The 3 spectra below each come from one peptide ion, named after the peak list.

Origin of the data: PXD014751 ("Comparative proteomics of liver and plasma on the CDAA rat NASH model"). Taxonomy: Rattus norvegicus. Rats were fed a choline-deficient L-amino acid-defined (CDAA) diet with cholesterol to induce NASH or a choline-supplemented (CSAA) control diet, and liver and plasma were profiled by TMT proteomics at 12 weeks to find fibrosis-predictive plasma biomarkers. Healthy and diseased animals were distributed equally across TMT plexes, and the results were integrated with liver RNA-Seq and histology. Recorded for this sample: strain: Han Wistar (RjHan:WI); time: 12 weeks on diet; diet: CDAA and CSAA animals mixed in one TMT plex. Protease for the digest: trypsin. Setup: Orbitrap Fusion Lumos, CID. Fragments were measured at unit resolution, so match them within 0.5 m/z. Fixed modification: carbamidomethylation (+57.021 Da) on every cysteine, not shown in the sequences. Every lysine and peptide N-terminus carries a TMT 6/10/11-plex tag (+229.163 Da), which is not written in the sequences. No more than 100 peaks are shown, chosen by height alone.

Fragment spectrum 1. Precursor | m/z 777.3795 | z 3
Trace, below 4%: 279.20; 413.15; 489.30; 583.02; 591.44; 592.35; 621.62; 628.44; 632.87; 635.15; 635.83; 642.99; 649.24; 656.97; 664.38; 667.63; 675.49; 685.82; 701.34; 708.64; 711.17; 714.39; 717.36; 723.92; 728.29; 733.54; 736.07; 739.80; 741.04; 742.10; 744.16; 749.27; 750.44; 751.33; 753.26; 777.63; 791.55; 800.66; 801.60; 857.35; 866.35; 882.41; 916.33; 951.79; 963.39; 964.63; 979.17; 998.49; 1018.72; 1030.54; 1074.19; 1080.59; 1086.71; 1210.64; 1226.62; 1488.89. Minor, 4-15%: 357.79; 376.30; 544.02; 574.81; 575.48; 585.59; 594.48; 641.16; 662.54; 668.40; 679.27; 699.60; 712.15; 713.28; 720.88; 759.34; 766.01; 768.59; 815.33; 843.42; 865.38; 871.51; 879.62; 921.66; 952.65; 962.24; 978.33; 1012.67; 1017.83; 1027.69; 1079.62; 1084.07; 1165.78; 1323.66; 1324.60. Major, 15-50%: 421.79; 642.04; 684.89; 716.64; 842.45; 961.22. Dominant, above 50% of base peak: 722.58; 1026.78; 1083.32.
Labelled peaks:
279.20 → y2
421.79 → b6 2+
585.59 → b9-H2O 2+
594.48 → b9 2+
642.04 → b10-H2O 2+
701.34 → y5
842.45 → b6
843.42 → b6 isotope
961.22 → b15 2+
1017.83 → b16-H2O 2+
1026.78 → b16 2+
1030.54 → y8
1083.32 → b17 2+
Candidate: QAGNNQPFTLDDVQYMIF, highly likely
Bonds covered: 7 of 17; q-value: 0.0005; Protein: Hydroxymethylglutaryl-CoA synthase, mitochondrial (Hmgcs2, P22791); Order taken from the database: Q1-Q6, P7-T9, D11-V13, Q14-Y15

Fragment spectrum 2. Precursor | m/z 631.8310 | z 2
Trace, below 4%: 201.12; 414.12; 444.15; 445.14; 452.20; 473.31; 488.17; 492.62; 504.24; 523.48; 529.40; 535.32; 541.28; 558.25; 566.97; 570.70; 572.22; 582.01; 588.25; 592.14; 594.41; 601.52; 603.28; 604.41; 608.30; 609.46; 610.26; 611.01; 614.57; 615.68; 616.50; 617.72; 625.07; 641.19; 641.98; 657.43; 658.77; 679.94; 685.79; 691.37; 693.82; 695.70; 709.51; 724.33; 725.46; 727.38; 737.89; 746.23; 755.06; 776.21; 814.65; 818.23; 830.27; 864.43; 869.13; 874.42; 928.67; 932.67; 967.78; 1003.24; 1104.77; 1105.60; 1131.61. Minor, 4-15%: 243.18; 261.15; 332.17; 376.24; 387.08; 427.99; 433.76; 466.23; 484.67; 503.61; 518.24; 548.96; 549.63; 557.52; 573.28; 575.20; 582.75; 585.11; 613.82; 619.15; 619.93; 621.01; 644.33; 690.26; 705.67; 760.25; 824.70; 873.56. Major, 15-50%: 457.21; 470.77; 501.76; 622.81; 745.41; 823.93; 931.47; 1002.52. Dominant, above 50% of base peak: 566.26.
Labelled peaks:
243.18 → y2-H2O
261.15 → y2
332.17 → y3
518.24 → y4
573.28 → b4
622.81 → parent-H2O 2+
644.33 → b5
690.26 → y6
727.38 → b6-H2O
745.41 → b6
746.23 → b6 isotope
931.47 → b7
1002.52 → b8
1131.61 → b9
Candidate: SGAQATWAEL, almost certain
Bonds covered: 6 of 9; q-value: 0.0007; Protein: Hemopexin (Hpx, P20059); Order taken from the database: S1-Q4

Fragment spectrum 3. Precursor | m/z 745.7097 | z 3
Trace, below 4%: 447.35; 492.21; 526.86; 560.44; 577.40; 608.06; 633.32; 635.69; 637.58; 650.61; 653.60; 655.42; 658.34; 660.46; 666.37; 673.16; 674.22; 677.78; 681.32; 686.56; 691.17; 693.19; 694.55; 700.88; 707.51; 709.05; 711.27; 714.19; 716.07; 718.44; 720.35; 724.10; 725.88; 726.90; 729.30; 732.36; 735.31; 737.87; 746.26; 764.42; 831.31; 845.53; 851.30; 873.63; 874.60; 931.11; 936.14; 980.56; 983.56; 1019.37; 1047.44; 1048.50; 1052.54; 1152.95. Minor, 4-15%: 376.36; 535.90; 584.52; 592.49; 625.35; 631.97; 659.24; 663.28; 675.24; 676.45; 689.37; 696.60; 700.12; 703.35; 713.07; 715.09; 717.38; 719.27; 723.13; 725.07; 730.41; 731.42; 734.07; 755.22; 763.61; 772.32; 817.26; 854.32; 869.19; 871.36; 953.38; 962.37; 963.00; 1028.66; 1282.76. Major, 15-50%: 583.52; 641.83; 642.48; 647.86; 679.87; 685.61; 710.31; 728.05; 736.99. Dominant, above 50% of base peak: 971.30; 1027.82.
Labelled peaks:
583.52 → b9-H2O 2+
641.83 → b10 2+
642.48 → b4
710.31 → y6
711.27 → y6 isotope
953.38 → y8
971.30 → b16 2+
983.56 → b7
1027.82 → b17 2+
1282.76 → b10
Candidate: DLPSIDLSLVNEDDNAIY, highly likely
Bonds covered: 6 of 17; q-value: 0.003; Protein: Kynureninase (Kynu, P70712); Order taken from the database: D1-S4, I5-L7, S8-V10, N11-E12, D13-A16